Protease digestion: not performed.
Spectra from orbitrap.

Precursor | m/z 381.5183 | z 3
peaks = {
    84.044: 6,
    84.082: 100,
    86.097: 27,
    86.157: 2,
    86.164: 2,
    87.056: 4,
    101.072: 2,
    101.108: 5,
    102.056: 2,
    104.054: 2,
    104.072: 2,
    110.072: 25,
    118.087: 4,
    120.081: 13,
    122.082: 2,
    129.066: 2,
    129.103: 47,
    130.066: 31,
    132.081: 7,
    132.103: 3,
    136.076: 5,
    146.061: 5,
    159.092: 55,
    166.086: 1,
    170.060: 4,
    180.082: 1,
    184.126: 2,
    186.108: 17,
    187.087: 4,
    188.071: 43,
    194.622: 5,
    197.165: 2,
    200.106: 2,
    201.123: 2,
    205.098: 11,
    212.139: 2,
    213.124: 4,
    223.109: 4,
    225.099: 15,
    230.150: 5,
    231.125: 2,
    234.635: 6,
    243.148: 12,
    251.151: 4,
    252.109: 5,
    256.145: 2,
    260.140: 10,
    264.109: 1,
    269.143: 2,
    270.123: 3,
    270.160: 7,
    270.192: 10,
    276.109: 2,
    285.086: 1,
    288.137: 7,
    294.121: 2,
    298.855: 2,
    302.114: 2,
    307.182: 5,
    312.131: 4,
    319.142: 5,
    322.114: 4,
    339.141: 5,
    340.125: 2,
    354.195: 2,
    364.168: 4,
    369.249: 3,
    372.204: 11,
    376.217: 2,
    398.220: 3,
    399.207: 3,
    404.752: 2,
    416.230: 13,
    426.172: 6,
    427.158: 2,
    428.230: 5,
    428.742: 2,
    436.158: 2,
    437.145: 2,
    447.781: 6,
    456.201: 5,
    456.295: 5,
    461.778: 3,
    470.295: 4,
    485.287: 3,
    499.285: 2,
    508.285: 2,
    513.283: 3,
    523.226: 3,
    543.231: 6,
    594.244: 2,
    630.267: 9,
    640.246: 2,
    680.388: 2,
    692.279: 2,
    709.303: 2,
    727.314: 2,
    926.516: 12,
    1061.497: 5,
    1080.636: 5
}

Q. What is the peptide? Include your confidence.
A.
#1 KTWPSSHNW | firm

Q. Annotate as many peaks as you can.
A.
84.082,immonium K-NH3
159.092,immonium W
110.072,immonium H
416.230,b3
205.098,y1
630.267,y5
543.231,y4
426.172,internal SSHN
101.108,a1
230.150,b2
456.201,y3
319.142,y2
339.141,internal SHN
312.131,internal SSH
87.056,immonium N
213.124,b2-NH3
187.087,y1-H2O
399.207,b3-NH3
523.226,internal PSSHN
398.220,b3-H2O
513.283,b4
485.287,a4
302.114,y2-NH3
212.139,b2-H2O
727.314,y6
294.121,internal SSH-H2O
709.303,y6-H2O
200.106,b3-NH3(2+)